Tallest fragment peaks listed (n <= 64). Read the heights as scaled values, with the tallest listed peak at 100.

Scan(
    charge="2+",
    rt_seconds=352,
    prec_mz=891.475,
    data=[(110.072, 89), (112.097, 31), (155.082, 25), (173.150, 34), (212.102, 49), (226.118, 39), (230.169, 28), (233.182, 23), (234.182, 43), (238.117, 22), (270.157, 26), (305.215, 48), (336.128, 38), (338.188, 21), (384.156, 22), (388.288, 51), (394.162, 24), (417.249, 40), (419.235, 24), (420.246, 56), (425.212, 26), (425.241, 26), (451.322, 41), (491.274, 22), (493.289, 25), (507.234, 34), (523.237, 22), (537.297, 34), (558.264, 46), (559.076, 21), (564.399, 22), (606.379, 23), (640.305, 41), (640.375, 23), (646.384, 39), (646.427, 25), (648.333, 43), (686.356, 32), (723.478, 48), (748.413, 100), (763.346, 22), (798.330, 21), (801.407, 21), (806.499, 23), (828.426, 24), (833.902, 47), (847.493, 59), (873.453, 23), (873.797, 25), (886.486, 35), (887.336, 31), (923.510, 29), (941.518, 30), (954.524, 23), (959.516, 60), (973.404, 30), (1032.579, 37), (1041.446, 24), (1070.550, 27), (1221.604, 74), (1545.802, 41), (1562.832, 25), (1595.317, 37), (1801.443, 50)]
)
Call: [TMTpro]-MTQYLENM[Oxidation]K[TMTpro] (confidence 0.90)
Calculated mass: 1780.9349 Da; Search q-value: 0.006; Protein match: NADH-cytochrome b5 reductase 2 (CYB5R2, Q6BCY4); Residues: 102-110; Taxon: Homo sapiens; Observed mass: 1780.935 Da; Order not shown by the fragments: M1-T2, Q3-Y4, N7-M8
Peak annotations: 305.215 (tag ion), 648.333 (b3-NH3), 451.322 (y1), 537.297 (b2), 941.518 (b5), 923.510 (b5-H2O), 1070.550 (b6), 828.426 (b4), 954.524 (y5)

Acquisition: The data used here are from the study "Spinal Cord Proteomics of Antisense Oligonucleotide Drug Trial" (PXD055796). Origin (species): Homo sapiens. Sample conditions: run type: fraction series; material: spinal cord tissue; extract: high-pH reversed-phase peptide fraction; fraction: 06. Proteolytic enzyme: trypsin. Instrument: Orbitrap Astral, HCD.